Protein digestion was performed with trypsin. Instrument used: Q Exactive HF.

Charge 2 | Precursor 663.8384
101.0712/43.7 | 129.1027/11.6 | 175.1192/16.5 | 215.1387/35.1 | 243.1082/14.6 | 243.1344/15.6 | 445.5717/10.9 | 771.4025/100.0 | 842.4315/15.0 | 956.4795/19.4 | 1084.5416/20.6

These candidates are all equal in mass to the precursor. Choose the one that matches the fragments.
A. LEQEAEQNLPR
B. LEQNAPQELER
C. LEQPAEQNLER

Best fit: B

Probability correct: 99%
Peak identities:
m/z 175.1192: y1
m/z 771.4025: y6
m/z 842.4315: y7
m/z 956.4795: y8
m/z 1084.5416: y9
m/z 243.1344: b2
m/z 215.1387: a2
m/z 243.1082: internal QN
m/z 101.0712: immonium Q